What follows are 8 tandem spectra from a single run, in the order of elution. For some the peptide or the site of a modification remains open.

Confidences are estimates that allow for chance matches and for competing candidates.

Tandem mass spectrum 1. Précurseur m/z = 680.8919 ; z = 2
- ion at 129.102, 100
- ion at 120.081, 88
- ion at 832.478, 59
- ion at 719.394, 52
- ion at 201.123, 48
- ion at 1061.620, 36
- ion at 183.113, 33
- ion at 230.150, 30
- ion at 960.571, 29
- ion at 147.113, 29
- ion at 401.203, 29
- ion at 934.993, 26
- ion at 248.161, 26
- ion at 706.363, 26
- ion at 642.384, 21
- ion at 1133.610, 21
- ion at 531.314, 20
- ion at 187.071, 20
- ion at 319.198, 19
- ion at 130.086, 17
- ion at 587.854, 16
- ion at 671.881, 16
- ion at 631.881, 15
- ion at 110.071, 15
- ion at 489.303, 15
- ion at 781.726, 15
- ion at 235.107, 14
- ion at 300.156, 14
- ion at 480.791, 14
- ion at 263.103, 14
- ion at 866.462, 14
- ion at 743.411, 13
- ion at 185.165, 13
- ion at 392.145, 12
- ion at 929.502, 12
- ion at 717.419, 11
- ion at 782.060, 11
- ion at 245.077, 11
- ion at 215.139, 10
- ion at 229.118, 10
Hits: {"GEITKITEGIATK": 0.99}
Calculated mass: 1359.7609 Da
Explained intensity: 59%
Bonds covered: 10 of 12
Taxon: Akkermansia muciniphila
Termini: one end was not made by the enzyme
Peak assignments:
- ion at 129.102, 100 (y1-H2O)
- ion at 120.081, 88 (unknown)
- ion at 832.478, 59 (y8)
- ion at 719.394, 52 (y7)
- ion at 201.123, 48 (unknown)
- ion at 1061.620, 36 (y10)
- ion at 183.113, 33 (unknown)
- ion at 230.150, 30 (y2-H2O)
- ion at 960.571, 29 (y9)
- ion at 147.113, 29 (y1)
- ion at 401.203, 29 (b4)
- ion at 934.993, 26 (unknown)
- ion at 248.161, 26 (y2)
- ion at 706.363, 26 (unknown)
- ion at 642.384, 21 (b6)
- ion at 1133.610, 21 (unknown)
- ion at 531.314, 20 (y10++)
- ion at 187.071, 20 (b2)
- ion at 319.198, 19 (y3)
- ion at 130.086, 17 (y1-NH3)
- ion at 587.854, 16 (y11++)
- ion at 671.881, 16 (precursor-H2O++)
- ion at 631.881, 15 (unknown)
- ion at 110.071, 15 (unknown)
- ion at 489.303, 15 (y5)
- ion at 781.726, 15 (unknown)
- ion at 235.107, 14 (unknown)
- ion at 300.156, 14 (b3)
- ion at 480.791, 14 (y9++)
- ion at 263.103, 14 (unknown)
- ion at 866.462, 14 (unknown)
- ion at 743.411, 13 (unknown)
- ion at 185.165, 13 (unknown)
- ion at 392.145, 12 (unknown)
- ion at 929.502, 12 (b9)
- ion at 717.419, 11 (unknown)
- ion at 782.060, 11 (unknown)
- ion at 245.077, 11 (unknown)
- ion at 215.139, 10 (int. IT)
- ion at 229.118, 10 (unknown)

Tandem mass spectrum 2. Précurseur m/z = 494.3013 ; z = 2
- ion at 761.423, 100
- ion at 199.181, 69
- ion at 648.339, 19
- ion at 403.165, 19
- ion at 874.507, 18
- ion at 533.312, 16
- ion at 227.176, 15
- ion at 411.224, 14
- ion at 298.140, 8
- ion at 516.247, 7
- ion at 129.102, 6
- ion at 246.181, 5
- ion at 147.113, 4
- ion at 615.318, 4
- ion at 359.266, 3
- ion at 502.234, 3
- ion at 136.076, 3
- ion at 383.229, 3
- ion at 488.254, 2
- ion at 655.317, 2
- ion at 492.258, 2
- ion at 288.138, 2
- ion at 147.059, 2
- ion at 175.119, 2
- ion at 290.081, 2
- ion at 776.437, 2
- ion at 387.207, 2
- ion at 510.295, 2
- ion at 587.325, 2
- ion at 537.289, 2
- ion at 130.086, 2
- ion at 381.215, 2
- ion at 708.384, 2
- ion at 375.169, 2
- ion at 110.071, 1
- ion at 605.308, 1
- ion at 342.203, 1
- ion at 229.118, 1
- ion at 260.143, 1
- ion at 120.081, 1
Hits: {"LILDC(+71.04)IVK": 0.90}
Calculated mass: 986.5834 Da
Explained intensity: 84%
Bonds covered: 7 of 7
Taxon: Akkermansia muciniphila
Peak assignments:
- ion at 761.423, 100 (y6)
- ion at 199.181, 69 (a2)
- ion at 648.339, 19 (y5)
- ion at 403.165, 19 (int. LDC(+71.04))
- ion at 874.507, 18 (y7)
- ion at 533.312, 16 (y4)
- ion at 227.176, 15 (b2)
- ion at 411.224, 14 (unknown)
- ion at 298.140, 8 (unknown)
- ion at 516.247, 7 (int. ILDC(+71.04))
- ion at 129.102, 6 (y1-H2O)
- ion at 246.181, 5 (y2)
- ion at 147.113, 4 (y1)
- ion at 615.318, 4 (unknown)
- ion at 359.266, 3 (y3)
- ion at 502.234, 3 (int. DC(+71.04)IV)
- ion at 136.076, 3 (unknown)
- ion at 383.229, 3 (unknown)
- ion at 488.254, 2 (unknown)
- ion at 655.317, 2 (unknown)
- ion at 492.258, 2 (unknown)
- ion at 288.138, 2 (int. C(+71.04)I)
- ion at 147.059, 2 (unknown)
- ion at 175.119, 2 (unknown)
- ion at 290.081, 2 (int. DC(+71.04))
- ion at 776.437, 2 (unknown)
- ion at 387.207, 2 (int. C(+71.04)IV)
- ion at 510.295, 2 (unknown)
- ion at 587.325, 2 (unknown)
- ion at 537.289, 2 (unknown)
- ion at 130.086, 2 (y1-NH3)
- ion at 381.215, 2 (y6++)
- ion at 708.384, 2 (unknown)
- ion at 375.169, 2 (unknown)
- ion at 110.071, 1 (unknown)
- ion at 605.308, 1 (unknown)
- ion at 342.203, 1 (int. ILD)
- ion at 229.118, 1 (int. LD)
- ion at 260.143, 1 (int. C(+71.04)I-CO)
- ion at 120.081, 1 (unknown)

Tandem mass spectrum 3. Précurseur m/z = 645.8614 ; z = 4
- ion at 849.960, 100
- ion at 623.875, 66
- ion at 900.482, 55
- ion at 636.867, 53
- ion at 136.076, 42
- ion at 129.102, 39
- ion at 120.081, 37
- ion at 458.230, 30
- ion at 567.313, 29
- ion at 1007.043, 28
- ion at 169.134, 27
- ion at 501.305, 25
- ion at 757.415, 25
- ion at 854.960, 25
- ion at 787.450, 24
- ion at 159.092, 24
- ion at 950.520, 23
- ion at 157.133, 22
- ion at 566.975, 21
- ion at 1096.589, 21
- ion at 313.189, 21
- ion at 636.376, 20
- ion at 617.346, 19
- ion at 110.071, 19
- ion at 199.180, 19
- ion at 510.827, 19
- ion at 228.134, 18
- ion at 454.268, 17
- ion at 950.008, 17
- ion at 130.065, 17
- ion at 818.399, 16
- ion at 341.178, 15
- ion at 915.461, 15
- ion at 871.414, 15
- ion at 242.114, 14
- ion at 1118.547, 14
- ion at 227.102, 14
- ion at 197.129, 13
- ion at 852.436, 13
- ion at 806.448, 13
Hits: {"SGPVLINVTPELLKTMEPKNSSPK via the M+1 peak": 0.90}
Calculated mass: 2578.4040 Da
Explained intensity: 38%
Bonds covered: 9 of 23
Taxon: Akkermansia muciniphila
Peak assignments:
- ion at 849.960, 100 (y15++)
- ion at 623.875, 66 (unknown)
- ion at 900.482, 55 (y16++)
- ion at 636.867, 53 (unknown)
- ion at 136.076, 42 (unknown)
- ion at 129.102, 39 (y1-H2O)
- ion at 120.081, 37 (unknown)
- ion at 458.230, 30 (unknown)
- ion at 567.313, 29 (y15+++ iso1)
- ion at 1007.043, 28 (y18++)
- ion at 169.134, 27 (unknown)
- ion at 501.305, 25 (unknown)
- ion at 757.415, 25 (y7)
- ion at 854.960, 25 (unknown)
- ion at 787.450, 24 (unknown)
- ion at 159.092, 24 (unknown)
- ion at 950.520, 23 (unknown)
- ion at 157.133, 22 (unknown)
- ion at 566.975, 21 (y15+++)
- ion at 1096.589, 21 (unknown)
- ion at 313.189, 21 (y3-H2O)
- ion at 636.376, 20 (unknown)
- ion at 617.346, 19 (unknown)
- ion at 110.071, 19 (unknown)
- ion at 199.180, 19 (unknown)
- ion at 510.827, 19 (unknown)
- ion at 228.134, 18 (unknown)
- ion at 454.268, 17 (b5)
- ion at 950.008, 17 (y17++)
- ion at 130.065, 17 (unknown)
- ion at 818.399, 16 (unknown)
- ion at 341.178, 15 (b4)
- ion at 915.461, 15 (unknown)
- ion at 871.414, 15 (unknown)
- ion at 242.114, 14 (b3)
- ion at 1118.547, 14 (y10)
- ion at 227.102, 14 (unknown)
- ion at 197.129, 13 (unknown)
- ion at 852.436, 13 (unknown)
- ion at 806.448, 13 (unknown)

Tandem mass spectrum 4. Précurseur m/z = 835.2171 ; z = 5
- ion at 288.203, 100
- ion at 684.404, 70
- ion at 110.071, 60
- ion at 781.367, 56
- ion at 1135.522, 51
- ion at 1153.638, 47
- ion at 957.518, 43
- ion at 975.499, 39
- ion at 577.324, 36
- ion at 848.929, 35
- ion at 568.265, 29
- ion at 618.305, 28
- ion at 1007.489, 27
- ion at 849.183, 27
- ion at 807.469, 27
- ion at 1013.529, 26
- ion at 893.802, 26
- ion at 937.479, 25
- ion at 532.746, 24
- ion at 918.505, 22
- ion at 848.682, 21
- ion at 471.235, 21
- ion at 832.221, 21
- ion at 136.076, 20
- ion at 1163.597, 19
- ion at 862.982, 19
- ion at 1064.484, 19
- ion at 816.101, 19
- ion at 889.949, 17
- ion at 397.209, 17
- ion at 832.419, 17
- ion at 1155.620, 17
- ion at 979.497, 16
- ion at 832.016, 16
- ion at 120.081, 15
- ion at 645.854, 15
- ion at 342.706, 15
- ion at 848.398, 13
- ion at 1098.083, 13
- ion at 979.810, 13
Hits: {"GIYHFYPEGALNMSFHISNHDQPLIHPVC(+71.04)VPLADLR": 0.40, "another sequence or form": 0.60}
Peak assignments:
- ion at 288.203, 100 (y2)
- ion at 684.404, 70 (y6)
- ion at 110.071, 60 (H immonium)
- ion at 781.367, 56 (b6)
- ion at 1135.522, 51 (b10)
- ion at 1153.638, 47 (y10)
- ion at 957.518, 43 (y8)
- ion at 975.499, 39 (y25+++)
- ion at 577.324, 36 (y10++)
- ion at 848.929, 35 (unknown)
- ion at 568.265, 29 (b10++)
- ion at 618.305, 28 (b5)
- ion at 1007.489, 27 (unknown)
- ion at 849.183, 27 (unknown)
- ion at 807.469, 27 (y14++)
- ion at 1013.529, 26 (unknown)
- ion at 893.802, 26 (y23+++)
- ion at 937.479, 25 (y24+++)
- ion at 532.746, 24 (b9++)
- ion at 918.505, 22 (unknown)
- ion at 848.682, 21 (unknown)
- ion at 471.235, 21 (b4)
- ion at 832.221, 21 (unknown)
- ion at 136.076, 20 (Y immonium)
- ion at 1163.597, 19 (unknown)
- ion at 862.982, 19 (y15-NH3++)
- ion at 1064.484, 19 (b9)
- ion at 816.101, 19 (unknown)
- ion at 889.949, 17 (unknown)
- ion at 397.209, 17 (int. PLAD)
- ion at 832.419, 17 (unknown)
- ion at 1155.620, 17 (unknown)
- ion at 979.497, 16 (unknown)
- ion at 832.016, 16 (unknown)
- ion at 120.081, 15 (F immonium)
- ion at 645.854, 15 (y11++)
- ion at 342.706, 15 (y6++)
- ion at 848.398, 13 (unknown)
- ion at 1098.083, 13 (y19++)
- ion at 979.810, 13 (unknown)

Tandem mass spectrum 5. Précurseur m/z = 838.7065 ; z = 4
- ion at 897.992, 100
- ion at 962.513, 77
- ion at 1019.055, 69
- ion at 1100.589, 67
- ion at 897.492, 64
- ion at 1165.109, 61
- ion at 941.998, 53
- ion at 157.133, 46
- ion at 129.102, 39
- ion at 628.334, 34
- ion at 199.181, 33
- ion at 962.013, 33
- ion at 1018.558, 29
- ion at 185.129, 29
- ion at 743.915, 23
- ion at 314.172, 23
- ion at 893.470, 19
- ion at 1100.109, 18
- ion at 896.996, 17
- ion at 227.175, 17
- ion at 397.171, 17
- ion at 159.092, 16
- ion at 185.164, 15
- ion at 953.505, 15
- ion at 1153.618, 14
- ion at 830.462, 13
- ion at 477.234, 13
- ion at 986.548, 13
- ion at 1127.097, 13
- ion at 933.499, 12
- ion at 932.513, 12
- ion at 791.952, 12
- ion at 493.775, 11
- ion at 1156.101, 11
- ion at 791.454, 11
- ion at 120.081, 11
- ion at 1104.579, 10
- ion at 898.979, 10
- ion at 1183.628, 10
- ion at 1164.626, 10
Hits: {"LLEQAALSC(+71.04)PVKHSLHPDIEIPITWKWVG": 0.30, "another sequence or form": 0.70}
Peak assignments:
- ion at 897.992, 100 (unknown)
- ion at 962.513, 77 (unknown)
- ion at 1019.055, 69 (unknown)
- ion at 1100.589, 67 (unknown)
- ion at 897.492, 64 (unknown)
- ion at 1165.109, 61 (unknown)
- ion at 941.998, 53 (unknown)
- ion at 157.133, 46 (unknown)
- ion at 129.102, 39 (unknown)
- ion at 628.334, 34 (unknown)
- ion at 199.181, 33 (a2)
- ion at 962.013, 33 (unknown)
- ion at 1018.558, 29 (unknown)
- ion at 185.129, 29 (unknown)
- ion at 743.915, 23 (unknown)
- ion at 314.172, 23 (unknown)
- ion at 893.470, 19 (unknown)
- ion at 1100.109, 18 (unknown)
- ion at 896.996, 17 (unknown)
- ion at 227.175, 17 (b2)
- ion at 397.171, 17 (unknown)
- ion at 159.092, 16 (W immonium)
- ion at 185.164, 15 (unknown)
- ion at 953.505, 15 (unknown)
- ion at 1153.618, 14 (unknown)
- ion at 830.462, 13 (unknown)
- ion at 477.234, 13 (unknown)
- ion at 986.548, 13 (y8)
- ion at 1127.097, 13 (b20++)
- ion at 933.499, 12 (unknown)
- ion at 932.513, 12 (unknown)
- ion at 791.952, 12 (unknown)
- ion at 493.775, 11 (y8++)
- ion at 1156.101, 11 (unknown)
- ion at 791.454, 11 (unknown)
- ion at 120.081, 11 (unknown)
- ion at 1104.579, 10 (unknown)
- ion at 898.979, 10 (unknown)
- ion at 1183.628, 10 (b21++)
- ion at 1164.626, 10 (unknown)

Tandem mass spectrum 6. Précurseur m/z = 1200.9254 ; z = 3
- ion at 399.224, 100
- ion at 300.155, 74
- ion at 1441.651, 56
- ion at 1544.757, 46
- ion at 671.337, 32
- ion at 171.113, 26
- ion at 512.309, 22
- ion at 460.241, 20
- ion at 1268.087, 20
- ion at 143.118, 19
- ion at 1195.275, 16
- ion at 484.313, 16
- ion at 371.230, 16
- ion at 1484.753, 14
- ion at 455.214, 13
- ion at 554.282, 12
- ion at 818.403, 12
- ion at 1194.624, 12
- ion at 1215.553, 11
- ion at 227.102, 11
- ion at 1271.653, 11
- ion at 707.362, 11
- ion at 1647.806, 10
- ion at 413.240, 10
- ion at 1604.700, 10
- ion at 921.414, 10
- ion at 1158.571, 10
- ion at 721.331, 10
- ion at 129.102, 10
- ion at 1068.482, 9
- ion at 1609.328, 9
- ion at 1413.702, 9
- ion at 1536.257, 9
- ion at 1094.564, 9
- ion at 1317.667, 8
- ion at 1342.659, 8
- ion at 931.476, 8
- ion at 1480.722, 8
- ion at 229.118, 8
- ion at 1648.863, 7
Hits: {"GIEVIPEIDVPGHNQALAAAYPEFFCFPNPDTK via the M+1 peak": 0.90}
Calculated mass: 3598.7443 Da
Explained intensity: 71%
Bonds covered: 13 of 32
Taxon: Akkermansia muciniphila
Peak assignments:
- ion at 399.224, 100 (b4)
- ion at 300.155, 74 (b3)
- ion at 1441.651, 56 (y12)
- ion at 1544.757, 46 (unknown)
- ion at 671.337, 32 (y6)
- ion at 171.113, 26 (b2)
- ion at 512.309, 22 (b5)
- ion at 460.241, 20 (y4)
- ion at 1268.087, 20 (y23++)
- ion at 143.118, 19 (a2)
- ion at 1195.275, 16 (unknown)
- ion at 484.313, 16 (a5)
- ion at 371.230, 16 (a4)
- ion at 1484.753, 14 (unknown)
- ion at 455.214, 13 (int. PEID)
- ion at 554.282, 12 (int. PEIDV)
- ion at 818.403, 12 (y7)
- ion at 1194.624, 12 (unknown)
- ion at 1215.553, 11 (y10)
- ion at 227.102, 11 (int. PE)
- ion at 1271.653, 11 (unknown)
- ion at 707.362, 11 (unknown)
- ion at 1647.806, 10 (unknown)
- ion at 413.240, 10 (unknown)
- ion at 1604.700, 10 (y13)
- ion at 921.414, 10 (y8)
- ion at 1158.571, 10 (unknown)
- ion at 721.331, 10 (y12++)
- ion at 129.102, 10 (y1-H2O)
- ion at 1068.482, 9 (y9)
- ion at 1609.328, 9 (unknown)
- ion at 1413.702, 9 (unknown)
- ion at 1536.257, 9 (unknown)
- ion at 1094.564, 9 (unknown)
- ion at 1317.667, 8 (unknown)
- ion at 1342.659, 8 (unknown)
- ion at 931.476, 8 (unknown)
- ion at 1480.722, 8 (unknown)
- ion at 229.118, 8 (int. EV)
- ion at 1648.863, 7 (unknown)

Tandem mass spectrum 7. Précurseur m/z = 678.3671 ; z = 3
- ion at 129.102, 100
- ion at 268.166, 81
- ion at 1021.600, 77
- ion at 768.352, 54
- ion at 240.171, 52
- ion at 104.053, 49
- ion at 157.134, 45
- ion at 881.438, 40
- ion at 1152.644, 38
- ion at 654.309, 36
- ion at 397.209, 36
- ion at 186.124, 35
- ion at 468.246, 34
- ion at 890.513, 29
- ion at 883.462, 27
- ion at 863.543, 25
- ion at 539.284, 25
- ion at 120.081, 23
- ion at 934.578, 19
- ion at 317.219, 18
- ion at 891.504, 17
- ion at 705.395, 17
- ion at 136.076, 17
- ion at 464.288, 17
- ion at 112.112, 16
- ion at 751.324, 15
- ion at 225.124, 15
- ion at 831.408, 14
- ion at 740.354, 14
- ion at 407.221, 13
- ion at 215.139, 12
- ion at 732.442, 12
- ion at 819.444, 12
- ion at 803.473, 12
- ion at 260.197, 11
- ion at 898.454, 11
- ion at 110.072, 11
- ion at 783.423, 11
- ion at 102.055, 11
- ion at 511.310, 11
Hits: {"(+26.02)-LQEAADNLMSAGKTLFGKI": 0.90}
Calculated mass: 2032.0663 Da
Explained intensity: 71%
Bonds covered: 13 of 18
Taxon: Akkermansia muciniphila
Peak assignments:
- ion at 129.102, 100 (unknown)
- ion at 268.166, 81 (b2)
- ion at 1021.600, 77 (y10)
- ion at 768.352, 54 (b7)
- ion at 240.171, 52 (a2)
- ion at 104.053, 49 (M immonium)
- ion at 157.134, 45 (unknown)
- ion at 881.438, 40 (b8)
- ion at 1152.644, 38 (y11)
- ion at 654.309, 36 (b6)
- ion at 397.209, 36 (b3)
- ion at 186.124, 35 (int. GK)
- ion at 468.246, 34 (b4)
- ion at 890.513, 29 (unknown)
- ion at 883.462, 27 (y17++)
- ion at 863.543, 25 (y8)
- ion at 539.284, 25 (b5)
- ion at 120.081, 23 (F immonium)
- ion at 934.578, 19 (y9)
- ion at 317.219, 18 (y3)
- ion at 891.504, 17 (unknown)
- ion at 705.395, 17 (unknown)
- ion at 136.076, 17 (unknown)
- ion at 464.288, 17 (y4)
- ion at 112.112, 16 (a1)
- ion at 751.324, 15 (b7-NH3)
- ion at 225.124, 15 (unknown)
- ion at 831.408, 14 (unknown)
- ion at 740.354, 14 (a7)
- ion at 407.221, 13 (unknown)
- ion at 215.139, 12 (int. TL)
- ion at 732.442, 12 (unknown)
- ion at 819.444, 12 (unknown)
- ion at 803.473, 12 (unknown)
- ion at 260.197, 11 (y2)
- ion at 898.454, 11 (unknown)
- ion at 110.072, 11 (unknown)
- ion at 783.423, 11 (y15++)
- ion at 102.055, 11 (E immonium)
- ion at 511.310, 11 (y10++)

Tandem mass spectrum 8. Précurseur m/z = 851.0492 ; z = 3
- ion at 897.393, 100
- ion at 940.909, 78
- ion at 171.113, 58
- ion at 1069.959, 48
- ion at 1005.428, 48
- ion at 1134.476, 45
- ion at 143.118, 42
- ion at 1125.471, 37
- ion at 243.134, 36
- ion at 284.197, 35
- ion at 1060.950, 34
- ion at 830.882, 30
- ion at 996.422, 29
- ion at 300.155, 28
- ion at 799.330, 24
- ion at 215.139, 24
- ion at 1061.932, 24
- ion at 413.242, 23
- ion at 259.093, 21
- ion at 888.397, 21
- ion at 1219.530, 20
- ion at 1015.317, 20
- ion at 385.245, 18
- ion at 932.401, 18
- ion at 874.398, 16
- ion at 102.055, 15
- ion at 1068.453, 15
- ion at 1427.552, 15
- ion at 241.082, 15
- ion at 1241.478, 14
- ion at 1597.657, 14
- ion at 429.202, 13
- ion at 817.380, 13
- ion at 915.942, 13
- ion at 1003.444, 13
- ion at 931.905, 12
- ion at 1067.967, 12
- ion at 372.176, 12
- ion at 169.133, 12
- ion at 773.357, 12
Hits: unknown

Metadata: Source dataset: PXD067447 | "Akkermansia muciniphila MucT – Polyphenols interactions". The sample was obtained from Akkermansia muciniphila ATCC BAA-835. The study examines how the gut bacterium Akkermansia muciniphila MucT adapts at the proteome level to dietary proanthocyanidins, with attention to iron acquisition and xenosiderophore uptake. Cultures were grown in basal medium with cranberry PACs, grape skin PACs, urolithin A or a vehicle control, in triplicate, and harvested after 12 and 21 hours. Experimental condition: strain: MucT (ATCC BAA-835); material: cells; medium: basal medium; treatment: vehicle control; time: 12 h. The digestion used trypsin. The fragmentation method was HCD, and the measurements were made on Orbitrap Exploris 480.